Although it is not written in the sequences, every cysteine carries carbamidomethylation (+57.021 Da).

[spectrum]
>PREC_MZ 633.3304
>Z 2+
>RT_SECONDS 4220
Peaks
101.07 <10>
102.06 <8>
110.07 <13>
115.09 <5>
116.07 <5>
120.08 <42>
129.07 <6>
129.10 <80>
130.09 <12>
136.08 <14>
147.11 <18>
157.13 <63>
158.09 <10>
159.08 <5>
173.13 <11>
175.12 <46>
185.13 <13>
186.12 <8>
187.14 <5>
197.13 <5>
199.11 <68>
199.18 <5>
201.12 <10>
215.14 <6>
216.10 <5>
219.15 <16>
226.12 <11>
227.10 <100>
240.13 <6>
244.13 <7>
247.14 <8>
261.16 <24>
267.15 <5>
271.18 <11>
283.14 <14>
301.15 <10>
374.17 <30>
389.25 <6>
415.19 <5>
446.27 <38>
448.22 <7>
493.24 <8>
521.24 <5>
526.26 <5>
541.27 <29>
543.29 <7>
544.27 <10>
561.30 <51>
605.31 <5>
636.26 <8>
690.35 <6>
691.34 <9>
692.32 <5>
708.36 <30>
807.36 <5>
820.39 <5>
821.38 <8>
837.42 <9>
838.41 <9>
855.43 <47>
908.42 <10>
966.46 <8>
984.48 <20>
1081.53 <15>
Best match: ALPEFFN(deam)GKNK (confidence 0.99)
PTMs: deamidation on N7
Calculated monoisotopic mass: 1264.6452 Da
Mass error: +0.8 ppm
Explained intensity: 73%
Backbone bonds with an ion: 9 of 10
Neutral mass: 1264.646 Da
Annotated peaks:
imm(E): 102.06
imm(F): 120.08
y1-H2O: 129.10
y1-NH3: 130.09
y1: 147.11
a2: 157.13
b2: 185.13
int(GK): 186.12
int(PE-CO): 199.11
int(PE): 227.10
y2-NH3: 244.13
y2: 261.16
int(N(deam)GK): 301.15
int(PEF): 374.17
y3: 389.25
int(N(deam)GKN): 415.19
y4: 446.27
int(FN(deam)GK): 448.22
int(PEFF): 521.24
y9²⁺: 541.27
y5-NH3: 544.27
y5: 561.30
int(PEFFN(deam)): 636.26
y6-NH3: 691.34
y6: 708.36
b7: 820.39
y7-NH3: 838.41
y7: 855.43
y8-H2O: 966.46
y8: 984.48
y9: 1081.53

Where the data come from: Species: Homo sapiens. Recorded for this sample: material: peripheral blood mononuclear cells; treatment: untreated control; extract: nuclear proteins; method: Q Exactive LC-MS/MS. Proteolysis was carried out with trypsin. Which fragmentation method? HCD.